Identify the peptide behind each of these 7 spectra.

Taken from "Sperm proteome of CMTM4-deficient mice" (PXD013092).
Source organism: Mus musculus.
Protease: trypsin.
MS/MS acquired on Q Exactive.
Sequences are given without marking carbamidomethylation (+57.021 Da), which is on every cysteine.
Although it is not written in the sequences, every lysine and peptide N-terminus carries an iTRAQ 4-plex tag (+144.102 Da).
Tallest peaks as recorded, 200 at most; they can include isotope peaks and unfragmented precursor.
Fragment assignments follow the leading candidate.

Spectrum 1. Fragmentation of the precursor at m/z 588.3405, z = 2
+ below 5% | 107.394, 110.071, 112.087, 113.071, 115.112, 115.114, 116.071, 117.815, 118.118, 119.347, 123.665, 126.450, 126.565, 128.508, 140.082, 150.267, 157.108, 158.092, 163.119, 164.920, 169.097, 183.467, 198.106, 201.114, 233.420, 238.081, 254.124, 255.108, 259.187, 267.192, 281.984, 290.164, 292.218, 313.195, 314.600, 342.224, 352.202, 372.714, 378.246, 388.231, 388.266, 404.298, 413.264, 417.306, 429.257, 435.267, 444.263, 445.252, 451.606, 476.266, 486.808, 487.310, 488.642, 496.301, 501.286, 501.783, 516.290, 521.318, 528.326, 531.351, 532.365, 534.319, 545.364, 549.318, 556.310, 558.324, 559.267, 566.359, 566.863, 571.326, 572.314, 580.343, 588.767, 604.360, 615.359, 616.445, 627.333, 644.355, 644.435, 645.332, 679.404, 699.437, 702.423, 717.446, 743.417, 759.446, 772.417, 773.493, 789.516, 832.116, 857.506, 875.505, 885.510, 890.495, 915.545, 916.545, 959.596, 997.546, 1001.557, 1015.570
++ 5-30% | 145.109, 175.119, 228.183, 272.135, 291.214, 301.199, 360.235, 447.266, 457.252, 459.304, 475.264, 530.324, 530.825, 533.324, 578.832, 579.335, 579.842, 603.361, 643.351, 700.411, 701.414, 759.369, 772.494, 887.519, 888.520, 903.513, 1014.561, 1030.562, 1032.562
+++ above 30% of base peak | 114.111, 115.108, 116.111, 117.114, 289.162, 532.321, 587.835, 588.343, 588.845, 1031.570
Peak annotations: 175.12 [y1 +R] | 289.16 [y2 +N] | 645.33 [y5 +IQD] | 759.37 [y6 +N] | 417.31 [b1 +K] | 531.35 [b2 +N] | 644.44 [b3 +I] | 772.49 [b4 +Q] | 887.52 [b5 +D] | 444.26 [b5^2] | 1001.56 [b6 +N] | 501.29 [b6^2] | 157.11 [y1-H2O] | 158.09 [y1-NH3] | 272.14 [y2-NH3] | 616.45 [a3] | 579.34 [parent-H2O^2] | 588.34 [parent^2] | 112.09 [immonium R-NH3] | 145.11 [whole tag] | 114.11 [reporter] | 115.11 [reporter] | 115.11 [reporter] | 115.11 [reporter] | 116.11 [reporter] | 117.11 [reporter] | 118.12 [reporter M+1] | 290.16 [y2 M+1] | 501.78 [b6^2 M+1] | 588.85 [parent^2 M+1] | 773.49 [b4 M+1] | 888.52 [b5 M+1]
Candidate: KNIQDNR, probability 0.99
Cleavages seen: 6 of 6; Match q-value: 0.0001

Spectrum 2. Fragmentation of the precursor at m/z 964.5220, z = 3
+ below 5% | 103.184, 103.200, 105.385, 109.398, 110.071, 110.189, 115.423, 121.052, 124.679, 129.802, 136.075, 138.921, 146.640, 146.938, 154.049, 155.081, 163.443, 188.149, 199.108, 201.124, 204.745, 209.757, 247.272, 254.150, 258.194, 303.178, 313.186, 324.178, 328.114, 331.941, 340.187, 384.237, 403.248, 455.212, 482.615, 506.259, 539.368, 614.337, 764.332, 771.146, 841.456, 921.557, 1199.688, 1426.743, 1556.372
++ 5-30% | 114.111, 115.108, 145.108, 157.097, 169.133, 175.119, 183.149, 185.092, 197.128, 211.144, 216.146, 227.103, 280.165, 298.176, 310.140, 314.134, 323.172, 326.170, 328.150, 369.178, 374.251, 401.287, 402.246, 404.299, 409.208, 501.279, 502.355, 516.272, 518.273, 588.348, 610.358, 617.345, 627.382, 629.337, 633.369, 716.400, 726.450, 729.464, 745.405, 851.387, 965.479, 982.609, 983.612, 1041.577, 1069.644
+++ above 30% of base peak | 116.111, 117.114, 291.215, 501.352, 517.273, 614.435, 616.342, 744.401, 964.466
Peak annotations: 291.22 [y1 +K] | 404.30 [y2 +L] | 501.35 [y3 +P] | 614.44 [y4 +L] | 729.46 [y5 +D] | 982.61 [y8 +PGV] | 1069.64 [y9 +S] | 216.15 [b1 +A] | 303.18 [b2 +S] | 402.25 [b3 +V] | 517.27 [b4 +D] | 616.34 [b5 +V] | 744.40 [b6 +Q] | 841.46 [b7 +P] | 1041.58 [b9 +LS] | 384.24 [b3-H2O] | 188.15 [a1] | 374.25 [a3] | 588.35 [a5] | 155.08 [int(PG)] | 157.10 [int(GV)] | 169.13 [int(PV-CO)] | 183.15 [int(PL-CO)] | 185.09 [int(SP)] | 197.13 [int(PV)] | 199.11 [int(TP)] | 201.12 [int(LS)] | 211.14 [int(PL)] | 227.10 [int(PE)] | 254.15 [int(PGV)] | 280.17 [int(PLS-H2O)] | 298.18 [int(PLS)] | 310.14 [int(PET-H2O)] | 314.13 [int(SPE)] | 326.17 [int(PVE)] | 328.15 [int(PET)] | 369.18 [int(PGVD)] | 455.21 [int(PVEE)] | 145.11 [whole tag] | 114.11 [reporter] | 115.11 [reporter] | 116.11 [reporter] | 117.11 [reporter] | 403.25 [b3 M+1] | 502.36 [y3 M+1] | 518.27 [b4 M+1] | 617.35 [b5 M+1] | 745.41 [b6 M+1] | 983.61 [y8 M+1]
Candidate: ASVDVQPLSPETPVEESPGVDLPLK, probability 0.99
Cleavages seen: 15 of 24; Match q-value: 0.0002; Taxon: Mus musculus

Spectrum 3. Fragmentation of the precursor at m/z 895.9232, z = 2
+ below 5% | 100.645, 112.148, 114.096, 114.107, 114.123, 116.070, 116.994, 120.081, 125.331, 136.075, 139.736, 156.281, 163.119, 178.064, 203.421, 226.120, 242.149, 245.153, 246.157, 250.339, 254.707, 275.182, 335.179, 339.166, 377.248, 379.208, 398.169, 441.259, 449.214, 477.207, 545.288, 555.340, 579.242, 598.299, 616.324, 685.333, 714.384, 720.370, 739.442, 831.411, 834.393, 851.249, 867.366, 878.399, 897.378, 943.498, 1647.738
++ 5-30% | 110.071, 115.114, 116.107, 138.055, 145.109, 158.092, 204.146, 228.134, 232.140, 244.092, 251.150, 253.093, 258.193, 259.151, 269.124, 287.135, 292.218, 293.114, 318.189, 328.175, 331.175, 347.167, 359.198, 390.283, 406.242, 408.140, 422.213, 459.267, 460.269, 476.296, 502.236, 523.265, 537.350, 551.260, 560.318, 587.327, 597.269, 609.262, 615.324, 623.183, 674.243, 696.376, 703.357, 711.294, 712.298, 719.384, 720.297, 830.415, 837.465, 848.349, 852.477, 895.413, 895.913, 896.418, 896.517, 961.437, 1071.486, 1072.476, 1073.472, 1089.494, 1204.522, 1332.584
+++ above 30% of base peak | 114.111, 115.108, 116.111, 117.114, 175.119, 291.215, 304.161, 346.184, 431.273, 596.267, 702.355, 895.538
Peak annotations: 175.12 [y1 +R] | 304.16 [y2 +E] | 596.27 [y4 +YE] | 711.29 [y5 +D] | 848.35 [y6 +H] | 961.44 [y7 +L] | 1089.49 [y8 +Q] | 1204.52 [y9 +D] | 1332.58 [y10 +Q] | 232.14 [b1 +S] | 346.18 [b2 +N] | 459.27 [b3 +L] | 587.33 [b4 +Q] | 702.36 [b5 +D] | 830.42 [b6 +Q] | 943.50 [b7 +L] | 598.30 [b9^2 +HD] | 158.09 [y1-NH3] | 287.14 [y2-NH3] | 579.24 [y4-NH3] | 1071.49 [y8-H2O] | 1072.48 [y8-NH3] | 328.18 [b2-H2O] | 441.26 [b3-H2O] | 685.33 [b5-NH3] | 204.15 [a1] | 318.19 [a2] | 431.27 [a3] | 228.13 [int(NL)] | 242.15 [int(LQ)] | 244.09 [int(QD)] | 251.15 [int(LH)] | 253.09 [int(HD)] | 293.11 [int(YE)] | 379.21 [int(QLH)] | 408.14 [int(DYE)] | 110.07 [immonium H] | 136.08 [immonium Y] | 145.11 [whole tag] | 114.11 [reporter] | 114.11 [reporter] | 115.11 [reporter] | 115.11 [reporter] | 116.11 [reporter] | 116.11 [reporter] | 117.11 [reporter] | 460.27 [b3 M+1] | 597.27 [y4 M+1] | 703.36 [b5 M+1] | 712.30 [y5 M+1] | 831.41 [b6 M+1] | 1073.47 [y8-NH3 M+1]
Candidate: SNLQDQLHDYEER, probability 0.99
Cleavages seen: 11 of 12; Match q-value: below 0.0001; Taxon: Mus musculus

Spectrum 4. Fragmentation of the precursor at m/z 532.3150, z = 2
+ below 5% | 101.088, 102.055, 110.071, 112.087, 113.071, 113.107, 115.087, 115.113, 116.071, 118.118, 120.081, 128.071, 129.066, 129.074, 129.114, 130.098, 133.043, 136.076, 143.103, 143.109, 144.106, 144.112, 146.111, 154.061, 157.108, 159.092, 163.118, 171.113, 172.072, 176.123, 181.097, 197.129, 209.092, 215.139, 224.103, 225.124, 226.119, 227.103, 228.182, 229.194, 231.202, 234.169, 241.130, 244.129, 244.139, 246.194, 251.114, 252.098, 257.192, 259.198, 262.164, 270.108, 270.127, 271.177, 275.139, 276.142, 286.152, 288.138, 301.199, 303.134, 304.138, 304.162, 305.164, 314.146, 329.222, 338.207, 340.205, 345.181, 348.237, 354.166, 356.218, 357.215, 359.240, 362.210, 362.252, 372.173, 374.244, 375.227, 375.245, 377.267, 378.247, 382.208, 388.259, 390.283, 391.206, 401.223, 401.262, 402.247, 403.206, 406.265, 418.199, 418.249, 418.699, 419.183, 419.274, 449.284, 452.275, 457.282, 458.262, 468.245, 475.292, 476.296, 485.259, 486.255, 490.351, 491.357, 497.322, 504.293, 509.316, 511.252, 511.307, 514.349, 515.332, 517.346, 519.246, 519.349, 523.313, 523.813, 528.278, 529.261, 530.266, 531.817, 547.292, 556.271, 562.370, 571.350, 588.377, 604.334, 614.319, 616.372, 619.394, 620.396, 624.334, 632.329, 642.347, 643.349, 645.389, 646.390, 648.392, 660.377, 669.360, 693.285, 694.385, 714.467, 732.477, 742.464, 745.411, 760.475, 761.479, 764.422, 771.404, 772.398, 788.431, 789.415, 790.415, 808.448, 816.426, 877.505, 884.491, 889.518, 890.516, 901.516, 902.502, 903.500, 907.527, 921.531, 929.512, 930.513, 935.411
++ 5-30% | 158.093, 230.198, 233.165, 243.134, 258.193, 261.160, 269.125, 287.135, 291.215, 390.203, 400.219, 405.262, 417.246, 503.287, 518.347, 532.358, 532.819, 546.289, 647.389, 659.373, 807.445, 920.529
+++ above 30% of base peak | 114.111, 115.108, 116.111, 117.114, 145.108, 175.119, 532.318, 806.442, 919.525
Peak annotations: 175.12 [y1 +R] | 304.16 [y2 +E] | 417.25 [y3 +I] | 546.29 [y4 +E] | 659.37 [y5 +L] | 806.44 [y6 +F] | 258.19 [b1 +L] | 405.26 [b2 +F] | 518.35 [b3 +L] | 647.39 [b4 +E] | 760.48 [b5 +I] | 889.52 [b6 +E] | 157.11 [y1-H2O] | 158.09 [y1-NH3] | 286.15 [y2-H2O] | 287.14 [y2-NH3] | 400.22 [y3-NH3] | 528.28 [y4-H2O] | 529.26 [y4-NH3] | 642.35 [y5-NH3] | 788.43 [y6-H2O] | 789.42 [y6-NH3] | 742.46 [b5-H2O] | 230.20 [a1] | 377.27 [a2] | 490.35 [a3] | 619.39 [a4] | 732.48 [a5] | 523.31 [parent-H2O^2] | 532.32 [parent^2] | 215.14 [int(LE-CO)] | 225.12 [int(LE-H2O)] | 233.17 [int(FL-CO)] | 243.13 [int(LE)] | 261.16 [int(FL)] | 338.21 [int(LEI-H2O)] | 356.22 [int(LEI)] | 390.20 [int(FLE)] | 485.26 [int(LEIE)] | 503.29 [int(FLEI)] | 102.06 [immonium E] | 112.09 [immonium R-NH3] | 120.08 [immonium F] | 129.11 [immonium R] | 145.11 [whole tag] | 114.11 [reporter] | 115.11 [reporter] | 115.11 [reporter] | 116.11 [reporter] | 117.11 [reporter] | 118.12 [reporter M+1] | 146.11 [whole tag M+1] | 176.12 [y1 M+1] | 231.20 [a1 M+1] | 234.17 [int(FL-CO) M+1] | 244.14 [int(LE) M+1] | 259.20 [b1 M+1] | 262.16 [int(FL) M+1] | 288.14 [y2-NH3 M+1] | 305.16 [y2 M+1] | 391.21 [int(FLE) M+1] | 401.22 [y3-NH3 M+1] | 406.27 [b2 M+1] | 418.25 [y3 M+1] | 491.36 [a3 M+1] | 504.29 [int(FLEI) M+1] | 519.35 [b3 M+1] | 523.81 [parent-H2O^2 M+1] | 530.27 [y4-NH3 M+1] | 532.82 [parent^2 M+1] | 547.29 [y4 M+1] | 620.40 [a4 M+1] | 643.35 [y5-NH3 M+1] | 648.39 [b4 M+1] | 660.38 [y5 M+1] | 761.48 [b5 M+1] | 790.42 [y6-NH3 M+1] | 807.45 [y6 M+1] | 808.45 [y6 M+2] | 890.52 [b6 M+1]
Candidate: LFLEIER, probability 0.99
Cleavages seen: 6 of 6; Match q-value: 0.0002; Taxon: Mus musculus

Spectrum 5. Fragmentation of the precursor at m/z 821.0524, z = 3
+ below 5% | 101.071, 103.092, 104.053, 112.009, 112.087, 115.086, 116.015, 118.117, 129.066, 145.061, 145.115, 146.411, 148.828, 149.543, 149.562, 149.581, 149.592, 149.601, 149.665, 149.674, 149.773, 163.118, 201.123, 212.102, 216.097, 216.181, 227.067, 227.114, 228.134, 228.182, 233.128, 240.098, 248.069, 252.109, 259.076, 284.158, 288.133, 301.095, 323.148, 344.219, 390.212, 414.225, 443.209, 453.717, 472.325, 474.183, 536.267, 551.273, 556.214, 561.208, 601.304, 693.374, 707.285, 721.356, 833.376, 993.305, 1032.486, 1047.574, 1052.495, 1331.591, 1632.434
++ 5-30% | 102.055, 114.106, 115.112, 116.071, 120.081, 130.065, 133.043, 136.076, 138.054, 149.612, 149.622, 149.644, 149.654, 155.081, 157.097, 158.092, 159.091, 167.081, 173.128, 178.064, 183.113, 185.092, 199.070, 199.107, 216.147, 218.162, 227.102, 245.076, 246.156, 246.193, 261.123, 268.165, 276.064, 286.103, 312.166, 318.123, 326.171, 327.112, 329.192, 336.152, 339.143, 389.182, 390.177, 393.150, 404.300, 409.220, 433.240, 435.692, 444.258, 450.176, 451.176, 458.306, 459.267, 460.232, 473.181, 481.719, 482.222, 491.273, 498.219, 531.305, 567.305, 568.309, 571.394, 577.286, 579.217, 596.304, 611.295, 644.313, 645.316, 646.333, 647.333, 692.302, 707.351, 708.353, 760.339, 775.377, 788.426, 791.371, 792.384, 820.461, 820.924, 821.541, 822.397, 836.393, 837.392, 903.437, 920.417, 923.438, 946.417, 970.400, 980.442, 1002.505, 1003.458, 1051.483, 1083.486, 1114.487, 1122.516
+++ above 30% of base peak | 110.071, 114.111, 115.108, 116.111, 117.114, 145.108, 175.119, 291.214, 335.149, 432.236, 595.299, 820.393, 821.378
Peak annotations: 175.12 [y1 +R] | 329.19 [y3 +PG] | 460.23 [y4 +M] | 288.13 [y5^2 +D] | 760.34 [y7 +NA] | 946.42 [y8 +W] | 1083.49 [y9 +H] | 1331.59 [y11 +FT] | 432.24 [b2 +WT] | 531.31 [b3 +V] | 646.33 [b4 +D] | 775.38 [b5 +E] | 903.44 [b6 +Q] | 1002.51 [b7 +V] | 158.09 [y1-NH3] | 312.17 [y3-NH3] | 443.21 [y4-NH3] | 414.23 [b2-H2O] | 101.07 [immonium Q] | 102.06 [immonium E] | 104.05 [immonium M] | 110.07 [immonium H] | 112.09 [immonium R-NH3] | 120.08 [immonium F] | 159.09 [immonium W] | 145.11 [whole tag] | 114.11 [reporter] | 114.11 [reporter] | 115.11 [reporter] | 115.11 [reporter] | 116.11 [reporter] | 117.11 [reporter] | 118.12 [reporter M+1] | 433.24 [b2 M+1] | 647.33 [b4 M+1]
Candidate: WTVDEQVQFTHWNADMPGR, probability 0.99
Cleavages seen: 14 of 18; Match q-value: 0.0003; Taxon: Mus musculus

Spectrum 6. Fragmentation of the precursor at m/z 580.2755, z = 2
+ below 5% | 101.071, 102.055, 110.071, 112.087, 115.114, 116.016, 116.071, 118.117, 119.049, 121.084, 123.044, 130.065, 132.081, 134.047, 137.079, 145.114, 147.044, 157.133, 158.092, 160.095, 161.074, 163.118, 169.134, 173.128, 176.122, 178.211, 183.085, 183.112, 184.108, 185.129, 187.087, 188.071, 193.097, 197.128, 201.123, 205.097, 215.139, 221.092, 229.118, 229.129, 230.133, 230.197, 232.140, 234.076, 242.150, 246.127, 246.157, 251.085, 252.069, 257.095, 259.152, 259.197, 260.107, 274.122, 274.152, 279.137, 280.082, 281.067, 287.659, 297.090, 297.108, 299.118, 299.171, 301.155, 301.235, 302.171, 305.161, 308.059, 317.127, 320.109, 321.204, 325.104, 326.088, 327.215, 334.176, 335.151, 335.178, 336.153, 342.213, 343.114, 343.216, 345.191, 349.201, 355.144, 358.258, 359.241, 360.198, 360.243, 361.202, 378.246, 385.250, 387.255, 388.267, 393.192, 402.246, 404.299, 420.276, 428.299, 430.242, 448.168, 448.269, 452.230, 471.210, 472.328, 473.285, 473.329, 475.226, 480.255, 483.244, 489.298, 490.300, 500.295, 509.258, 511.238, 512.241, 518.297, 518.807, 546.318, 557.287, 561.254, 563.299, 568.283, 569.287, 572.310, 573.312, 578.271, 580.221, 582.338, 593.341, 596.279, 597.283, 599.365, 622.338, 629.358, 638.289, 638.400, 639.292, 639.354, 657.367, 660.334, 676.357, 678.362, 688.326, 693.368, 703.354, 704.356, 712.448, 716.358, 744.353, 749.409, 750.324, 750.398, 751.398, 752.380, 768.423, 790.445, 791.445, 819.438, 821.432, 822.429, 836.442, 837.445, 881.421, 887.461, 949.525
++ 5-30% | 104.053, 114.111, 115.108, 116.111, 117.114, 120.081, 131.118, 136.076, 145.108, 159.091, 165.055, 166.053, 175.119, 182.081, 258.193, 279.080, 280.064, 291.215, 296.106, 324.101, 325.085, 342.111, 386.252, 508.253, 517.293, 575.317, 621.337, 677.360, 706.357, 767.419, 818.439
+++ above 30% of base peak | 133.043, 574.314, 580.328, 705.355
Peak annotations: 166.05 [y1 +M(+15.99)] | 279.14 [y2 +L] | 274.15 [b1 +E] | 345.19 [b2 +A] | 508.25 [b3 +Y] | 621.34 [b4 +L] | 752.38 [b5 +M] | 881.42 [b6 +E] | 215.14 [y2-CH4SO] | 475.23 [y4-CH4SO] | 246.16 [a1] | 480.26 [a3] | 593.34 [a4] | 102.06 [immonium E] | 104.05 [immonium M] | 136.08 [immonium Y] | 145.11 [whole tag] | 114.11 [reporter] | 115.11 [reporter] | 115.11 [reporter] | 116.11 [reporter] | 117.11 [reporter] | 118.12 [reporter M+1] | 137.08 [immonium Y M+1] | 509.26 [b3 M+1] | 622.34 [b4 M+1]
Candidate: EAYLMELM(+15.99), probability 0.90
Cleavages seen: 7 of 7; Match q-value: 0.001; Taxon: Mus musculus

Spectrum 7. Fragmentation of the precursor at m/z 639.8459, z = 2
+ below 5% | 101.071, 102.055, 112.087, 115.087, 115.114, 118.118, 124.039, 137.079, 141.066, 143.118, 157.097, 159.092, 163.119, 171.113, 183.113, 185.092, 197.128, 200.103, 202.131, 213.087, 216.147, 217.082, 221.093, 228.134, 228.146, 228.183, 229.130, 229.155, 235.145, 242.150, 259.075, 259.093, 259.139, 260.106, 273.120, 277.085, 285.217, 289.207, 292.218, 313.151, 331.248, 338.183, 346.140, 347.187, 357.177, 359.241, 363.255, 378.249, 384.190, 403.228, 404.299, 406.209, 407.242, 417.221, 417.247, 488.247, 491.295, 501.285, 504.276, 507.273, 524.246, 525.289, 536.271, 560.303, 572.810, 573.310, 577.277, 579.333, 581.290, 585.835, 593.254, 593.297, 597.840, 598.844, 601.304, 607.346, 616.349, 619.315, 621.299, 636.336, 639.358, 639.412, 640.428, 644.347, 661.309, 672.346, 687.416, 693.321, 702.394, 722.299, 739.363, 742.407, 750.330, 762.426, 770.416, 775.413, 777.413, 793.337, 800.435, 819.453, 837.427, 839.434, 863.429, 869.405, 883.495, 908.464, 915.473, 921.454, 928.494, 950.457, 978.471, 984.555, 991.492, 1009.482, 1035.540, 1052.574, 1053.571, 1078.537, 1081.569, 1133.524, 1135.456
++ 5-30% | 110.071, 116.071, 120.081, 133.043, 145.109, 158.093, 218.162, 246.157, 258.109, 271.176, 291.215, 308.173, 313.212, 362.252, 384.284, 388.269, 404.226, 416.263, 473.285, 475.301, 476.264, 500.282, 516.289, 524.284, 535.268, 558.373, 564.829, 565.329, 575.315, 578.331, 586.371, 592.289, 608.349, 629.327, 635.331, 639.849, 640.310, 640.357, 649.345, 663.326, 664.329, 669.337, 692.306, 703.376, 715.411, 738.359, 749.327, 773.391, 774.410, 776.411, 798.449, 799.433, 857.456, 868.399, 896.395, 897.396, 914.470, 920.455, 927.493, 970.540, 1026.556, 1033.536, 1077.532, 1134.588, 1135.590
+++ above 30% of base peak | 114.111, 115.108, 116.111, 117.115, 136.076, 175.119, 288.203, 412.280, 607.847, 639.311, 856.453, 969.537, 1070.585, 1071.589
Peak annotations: 175.12 [y1 +R] | 288.20 [y2 +L] | 417.25 [y3 +E] | 693.32 [y5 +EM(+15.99)] | 863.43 [y7 +GL] | 920.46 [y8 +G] | 1033.54 [y9 +L] | 246.16 [b1 +T] | 359.24 [b2 +L] | 416.26 [b3 +G] | 473.29 [b4 +G] | 586.37 [b5 +L] | 715.41 [b6 +E] | 991.49 [b8 +M(+15.99)E] | 158.09 [y1-NH3] | 271.18 [y2-NH3] | 500.28 [y4-CH4SO] | 629.33 [y5-CH4SO] | 742.41 [y6-CH4SO] | 799.43 [y7-CH4SO] | 856.45 [y8-CH4SO] | 969.54 [y9-CH4SO] | 798.45 [b7-CH4SO] | 927.49 [b8-CH4SO] | 218.16 [a1] | 331.25 [a2] | 388.27 [a3] | 558.37 [a5] | 687.42 [a6] | 607.85 [parent-CH4SO^2] | 639.85 [parent^2] | 102.06 [immonium E] | 112.09 [immonium R-NH3] | 145.11 [whole tag] | 114.11 [reporter] | 115.11 [reporter] | 115.11 [reporter] | 116.11 [reporter] | 117.12 [reporter] | 118.12 [reporter M+1] | 289.21 [y2 M+1] | 501.29 [y4-CH4SO M+1] | 608.35 [parent-CH4SO^2 M+1] | 800.44 [y7-CH4SO M+1] | 857.46 [y8-CH4SO M+1] | 921.45 [y8 M+1] | 928.49 [b8-CH4SO M+1] | 970.54 [y9-CH4SO M+1]
Candidate: TLGGLEM(+15.99)ELR, probability 0.99
Cleavages seen: 9 of 9; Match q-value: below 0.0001; Taxon: Mus musculus